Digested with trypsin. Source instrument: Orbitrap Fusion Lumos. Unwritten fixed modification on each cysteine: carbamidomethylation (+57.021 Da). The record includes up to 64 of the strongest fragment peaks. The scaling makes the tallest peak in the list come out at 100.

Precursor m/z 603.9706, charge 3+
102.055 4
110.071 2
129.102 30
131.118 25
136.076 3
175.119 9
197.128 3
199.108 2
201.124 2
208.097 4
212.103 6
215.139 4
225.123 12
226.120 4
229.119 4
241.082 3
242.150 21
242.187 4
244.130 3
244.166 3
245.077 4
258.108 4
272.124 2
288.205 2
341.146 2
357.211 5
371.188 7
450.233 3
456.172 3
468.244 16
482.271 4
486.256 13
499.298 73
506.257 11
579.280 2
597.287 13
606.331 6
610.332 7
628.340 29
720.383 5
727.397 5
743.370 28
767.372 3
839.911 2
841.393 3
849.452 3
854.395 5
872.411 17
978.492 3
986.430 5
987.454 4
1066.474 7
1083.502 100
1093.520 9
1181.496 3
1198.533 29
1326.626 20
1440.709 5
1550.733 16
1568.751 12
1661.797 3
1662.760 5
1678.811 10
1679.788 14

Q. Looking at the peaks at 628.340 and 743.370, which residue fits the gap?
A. Observed difference: 115.030. Matching residue: aspartate (D). Residue mass: 115.027.

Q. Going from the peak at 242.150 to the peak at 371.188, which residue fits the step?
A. For a gap of 129.038, the match is glutamate (E), with residue mass 129.043.

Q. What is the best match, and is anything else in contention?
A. LQELKDPNEDEPNIR
Confidence: 0.99

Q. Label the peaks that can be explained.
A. y1 +R 175.119, y2 +I 288.205, y4 +PN 499.298, y5 +E 628.340, y6 +D 743.370, y7 +E 872.411, y9 +PN 1083.502, y10 +D 1198.533, y11 +K 1326.626, y13 +EL 1568.751, b2 +LQ 242.150, b3 +E 371.188, b6 +LKD 727.397, y4-NH3 482.271, y5-H2O 610.332, y7-H2O 854.395, y9-NH3 1066.474, y10-NH3 1181.496, y13-H2O 1550.733, y14-H2O 1678.811, y14-NH3 1679.788, y14-H2O²⁺ 839.911, b2-NH3 225.123, int PN 212.103, int LK 242.187, int KD 244.130, int ED 245.077, int QE 258.108, int PNE 341.146, int LKD 357.211, int DPNE 456.172, int ELKD 486.256, imm. E 102.055

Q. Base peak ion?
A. The identity of the m/z 1083.502 peak is y9: the last 9 residues (PNEDEPNIR), charge 1+.

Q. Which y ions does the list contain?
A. y1, y2, y4, y5, y6, y7, y9, y10, y11 and y13.